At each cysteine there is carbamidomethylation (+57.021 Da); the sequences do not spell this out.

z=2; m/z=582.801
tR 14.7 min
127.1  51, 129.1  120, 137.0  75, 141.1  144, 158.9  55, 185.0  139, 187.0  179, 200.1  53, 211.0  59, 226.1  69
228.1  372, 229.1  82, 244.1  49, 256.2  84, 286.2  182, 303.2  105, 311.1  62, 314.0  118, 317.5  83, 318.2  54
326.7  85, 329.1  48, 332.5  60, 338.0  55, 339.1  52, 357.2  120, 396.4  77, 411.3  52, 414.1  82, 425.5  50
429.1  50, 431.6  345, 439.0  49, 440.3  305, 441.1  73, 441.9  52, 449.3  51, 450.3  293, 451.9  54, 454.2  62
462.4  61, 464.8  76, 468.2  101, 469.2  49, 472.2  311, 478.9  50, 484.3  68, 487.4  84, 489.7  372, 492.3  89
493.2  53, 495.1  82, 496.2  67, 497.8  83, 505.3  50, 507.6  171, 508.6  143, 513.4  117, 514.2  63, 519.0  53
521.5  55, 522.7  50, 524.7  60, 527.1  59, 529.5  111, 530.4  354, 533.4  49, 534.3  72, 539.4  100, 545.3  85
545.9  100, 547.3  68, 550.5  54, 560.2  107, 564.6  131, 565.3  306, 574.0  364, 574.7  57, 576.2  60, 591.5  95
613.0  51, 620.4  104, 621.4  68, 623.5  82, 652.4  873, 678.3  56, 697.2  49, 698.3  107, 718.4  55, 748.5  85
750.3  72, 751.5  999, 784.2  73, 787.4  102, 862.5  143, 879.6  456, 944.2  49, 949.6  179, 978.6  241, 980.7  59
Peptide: GEVQVSDK(+8)ER(+10)
Posterior probability: 99%
Competing matches: none
PTMs: a heavy SILAC label on K8 and a heavy SILAC label on R10
Theoretical neutral mass: 1163.5901 Da
Backbone bonds with an ion: 8 of 9
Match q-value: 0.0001
Protein: Ribosome maturation protein SBDS (SBDS, Q9Y3A5)
Protein positions: 91-100
Organism: Homo sapiens
Assignments: {"y1": 185.0, "b2": 187.0, "b3": 286.2, "y2": 314.0, "y5²⁺": 326.7, "b4": 414.1, "y7²⁺": 440.3, "y3": 450.3, "y8²⁺": 489.7, "b5": 513.4, "y4-H2O": 547.3, "y4": 565.3, "parent-H2O²⁺": 574.0, "y5": 652.4, "b7-H2O": 697.2, "b7-NH3": 698.3, "y6": 751.5, "y7-NH3": 862.5, "y7": 879.6, "y8": 978.6, "b9": 980.7}

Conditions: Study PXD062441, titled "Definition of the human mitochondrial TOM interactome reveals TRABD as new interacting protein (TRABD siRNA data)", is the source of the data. Taxon: Homo sapiens. Recorded for this sample: strain: HEK293 Flp-In T-REx; material: whole cell lysate; medium: SILAC DMEM high glucose with 10% dialyzed FBS; time: 72 h after siRNA transfection; silac mix: TRABD siRNA versus non-targeting siRNA. The proteins underwent trypsin digestion. MS2 spectra: HCD, acquired on Orbitrap Ascend. Fragment masses are of low resolution, good to about 0.5 m/z.